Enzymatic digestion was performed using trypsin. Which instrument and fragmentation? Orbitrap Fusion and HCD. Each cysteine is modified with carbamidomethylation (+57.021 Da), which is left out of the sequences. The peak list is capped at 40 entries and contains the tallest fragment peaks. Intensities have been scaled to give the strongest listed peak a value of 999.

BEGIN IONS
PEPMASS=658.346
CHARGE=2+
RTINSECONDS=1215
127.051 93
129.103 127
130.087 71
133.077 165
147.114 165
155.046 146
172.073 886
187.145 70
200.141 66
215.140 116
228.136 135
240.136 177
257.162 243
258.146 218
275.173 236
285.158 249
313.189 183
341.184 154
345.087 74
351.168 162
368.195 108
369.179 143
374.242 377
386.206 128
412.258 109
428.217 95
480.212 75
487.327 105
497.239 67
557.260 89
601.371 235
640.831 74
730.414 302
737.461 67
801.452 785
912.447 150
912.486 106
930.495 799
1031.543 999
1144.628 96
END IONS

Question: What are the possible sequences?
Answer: GNLTEAENIVQK (firm, 99%)

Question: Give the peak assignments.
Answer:
- y(1), 147.11
- y(2), 275.17
- y(3), 374.24
- y(4), 487.33
- y(5), 601.37
- y(6), 730.41
- y(7), 801.45
- y(8), 930.50
- y(9), 1031.54
- y(10), 1144.63
- b(2), 172.07
- b(3), 285.16
- b(4), 386.21
- y(1)-18, 129.10
- y(1)-17, 130.09
- y(2)-17, 258.15
- y(8)-18, 912.49
- b(2)-17, 155.05
- b(4)-18, 368.20
- b(4)-17, 369.18
- b(5)-18, 497.24
- a(3), 257.16
- internal-LT-28, 187.15
- internal-NL-28, 200.14
- internal-LT, 215.14
- internal-NL, 228.14
- internal-AENI, 428.22

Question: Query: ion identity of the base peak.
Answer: The peak at m/z 1031.543 belongs to y(9), i.e. the last 9 residues (TEAENIVQK), charge 1+.

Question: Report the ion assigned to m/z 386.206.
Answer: At m/z 386.206: b(4), corresponding to the first 4 residues (GNLT), charge 1+.

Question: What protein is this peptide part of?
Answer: Uncharacterized protein (KsCSTR_41600, Q1PXL4, Kuenenia stuttgartiensis), residues 238 to 249; it is shared, with other genes numbering 1.

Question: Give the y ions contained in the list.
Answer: y1, y2, y3, y4, y5, y6, y7, y8, y9 and y10.